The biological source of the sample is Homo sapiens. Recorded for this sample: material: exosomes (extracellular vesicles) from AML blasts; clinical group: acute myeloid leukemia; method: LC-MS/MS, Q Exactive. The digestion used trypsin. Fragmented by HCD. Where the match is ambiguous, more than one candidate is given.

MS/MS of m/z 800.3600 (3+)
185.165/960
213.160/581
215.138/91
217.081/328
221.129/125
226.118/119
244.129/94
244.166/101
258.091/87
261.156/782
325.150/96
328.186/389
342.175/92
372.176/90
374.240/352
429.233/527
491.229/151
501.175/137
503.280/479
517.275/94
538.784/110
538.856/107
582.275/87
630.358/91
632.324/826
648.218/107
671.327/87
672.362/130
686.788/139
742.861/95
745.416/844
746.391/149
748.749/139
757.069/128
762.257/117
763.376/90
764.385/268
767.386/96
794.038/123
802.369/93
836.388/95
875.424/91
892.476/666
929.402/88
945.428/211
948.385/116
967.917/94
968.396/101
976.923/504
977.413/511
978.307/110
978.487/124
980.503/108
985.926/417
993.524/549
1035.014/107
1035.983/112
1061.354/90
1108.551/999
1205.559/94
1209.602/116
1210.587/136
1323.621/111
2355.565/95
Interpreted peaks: 1108.551 (y9), 185.165 (a2), 632.324 (y5), 261.156 (y2), 892.476 (y7), 213.160 (b2), 993.524 (y8), 429.233 (b4), 977.413 (y16-NH3^2), 976.923 (y16-H2O^2), 503.280 (y4), 985.926 (y16^2), 328.186 (b3), 374.240 (y3), 217.081 (int(DT)), 501.175 (int(PC[Carbamidomethyl]NE)), 762.257 (int(PC[Carbamidomethyl]NEM[Oxidation]N)), 1209.602 (y10), 244.129 (y2-NH3), 372.176 (int(LEE)), 929.402 (b8), 258.091 (int(PC[Carbamidomethyl]))
Ranked matches:
- IVDTPC[Carbamidomethyl]NEM[Oxidation]NTDTFLEEINK (firm)
Mods: carbamidomethylation on C6 and oxidation on M9
Elemental formula: C100H159N25O39S2
Cleavages seen: 12 of 19
Neutral mass: 2398.058 Da